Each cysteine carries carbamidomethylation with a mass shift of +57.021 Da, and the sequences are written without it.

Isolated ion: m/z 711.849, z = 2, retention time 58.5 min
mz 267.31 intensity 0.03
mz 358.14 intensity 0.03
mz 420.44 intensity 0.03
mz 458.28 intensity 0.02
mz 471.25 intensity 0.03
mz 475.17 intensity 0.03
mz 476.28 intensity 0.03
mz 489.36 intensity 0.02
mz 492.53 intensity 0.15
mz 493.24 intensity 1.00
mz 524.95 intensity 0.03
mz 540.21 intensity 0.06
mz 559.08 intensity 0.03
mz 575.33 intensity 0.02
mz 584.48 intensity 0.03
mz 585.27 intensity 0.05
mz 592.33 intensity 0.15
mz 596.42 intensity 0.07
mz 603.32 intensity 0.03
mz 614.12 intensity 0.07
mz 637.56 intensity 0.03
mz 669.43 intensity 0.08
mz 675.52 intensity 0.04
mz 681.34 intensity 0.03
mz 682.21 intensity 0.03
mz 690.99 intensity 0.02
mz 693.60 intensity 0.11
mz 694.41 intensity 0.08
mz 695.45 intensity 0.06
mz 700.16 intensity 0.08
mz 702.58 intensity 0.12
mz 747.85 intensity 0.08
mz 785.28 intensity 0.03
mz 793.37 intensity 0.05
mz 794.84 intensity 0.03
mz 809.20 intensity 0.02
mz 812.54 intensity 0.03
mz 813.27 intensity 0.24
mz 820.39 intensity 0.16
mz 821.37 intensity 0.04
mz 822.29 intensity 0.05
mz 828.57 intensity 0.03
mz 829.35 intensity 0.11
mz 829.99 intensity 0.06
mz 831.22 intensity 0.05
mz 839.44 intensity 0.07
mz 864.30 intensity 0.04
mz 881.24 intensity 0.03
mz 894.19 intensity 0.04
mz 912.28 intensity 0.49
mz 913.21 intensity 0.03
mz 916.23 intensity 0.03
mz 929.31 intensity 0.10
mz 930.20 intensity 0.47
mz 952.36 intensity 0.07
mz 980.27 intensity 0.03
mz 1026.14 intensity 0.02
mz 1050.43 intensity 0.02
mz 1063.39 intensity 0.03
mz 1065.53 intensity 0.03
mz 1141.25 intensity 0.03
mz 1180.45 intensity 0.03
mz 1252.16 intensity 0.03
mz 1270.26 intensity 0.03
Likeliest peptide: ETEGWDIVPENK[Label:13C(6)] - confident, 99%
Modifications: a heavy SILAC label on K12
Molecular formula: C56[13C]6H93N15O23
Matched intensity: 56%
Bond coverage: 3 of 11
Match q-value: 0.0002
Explained peaks:
mz,ion
493.24,y(4)
592.33,y(5)
820.39,y(7)
603.32,b(5)
930.20,b(8)
475.17,y(4)-H2O
585.27,b(5)-H2O
700.16,b(6)-H2O
813.27,b(7)-H2O
912.28,b(8)-H2O
702.58,p-H2O++
821.37,y(7) isotope
913.21,b(8)-H2O isotope

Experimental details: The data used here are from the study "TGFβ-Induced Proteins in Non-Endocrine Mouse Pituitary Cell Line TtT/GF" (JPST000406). Species of origin: Mus musculus. TtT/GF cells SILAC-labelled (light Arg/Lys vs 13C6 Arg/Lys); vehicle (light) mixed with TGFβ or SB431542 (heavy) samples; proteins fractionated into about 24 fractions; LC-MS/MS on LTQ Orbitrap. Conditions of this sample: strain: TtT/GF; material: cultured cells; silac mix: vehicle (light) and SB431542 TGFβ receptor I inhibitor (heavy); fraction: fraction 1. Proteolysis was carried out with trypsin. For these measurements the instrument was LTQ Orbitrap. Fragments were measured at unit resolution, so match them within 0.5 m/z.